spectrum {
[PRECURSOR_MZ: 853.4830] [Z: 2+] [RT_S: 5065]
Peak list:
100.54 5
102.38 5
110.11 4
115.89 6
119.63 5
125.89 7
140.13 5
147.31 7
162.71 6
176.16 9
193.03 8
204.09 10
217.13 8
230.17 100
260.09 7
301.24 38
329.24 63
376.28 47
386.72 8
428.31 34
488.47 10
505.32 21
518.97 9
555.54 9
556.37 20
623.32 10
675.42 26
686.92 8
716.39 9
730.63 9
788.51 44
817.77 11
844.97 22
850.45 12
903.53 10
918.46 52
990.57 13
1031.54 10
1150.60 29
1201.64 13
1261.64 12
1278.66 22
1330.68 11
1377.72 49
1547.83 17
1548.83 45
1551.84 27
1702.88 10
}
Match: (+229.16)-VVQC(+57.02)SDLGLEK(+229.16)
Confidence: 0.99
Chemical formula: C68[13C]8H130N16[15N]2O23S
Monoisotopic mass: 1704.9486 Da
Error: +1.7 ppm
Share of listed intensity explained: 70%
Backbone bonds with an ion: 9 of 10
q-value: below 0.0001
Protein: Decorin (DCN, A0ABI7XAI6)
Protein positions: 65-75
Observed mass: 1704.951 Da
Peak identities: intact tag = 230.17, a1 = 301.24, b1 = 329.24, y1 = 376.28, b2 = 428.31, y2 = 505.32, b3 = 556.37, y4 = 675.42, b4 = 716.39, y5 = 788.51, precursor-17^2 = 844.97, y6 = 903.53, b6 = 918.46, y7 = 990.57, b7 = 1031.54, y8 = 1150.60, b9 = 1201.64, y9-17 = 1261.64, y9 = 1278.66, b10 = 1330.68, y10 = 1377.72

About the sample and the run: Sample organism: Felis catus. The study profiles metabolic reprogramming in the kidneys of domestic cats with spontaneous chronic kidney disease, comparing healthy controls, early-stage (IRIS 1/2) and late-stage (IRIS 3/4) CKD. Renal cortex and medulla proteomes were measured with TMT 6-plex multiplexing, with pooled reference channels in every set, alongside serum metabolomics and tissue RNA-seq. The sample: material: kidney medulla. Enzyme: trypsin. These spectra were measured on Orbitrap Fusion Lumos.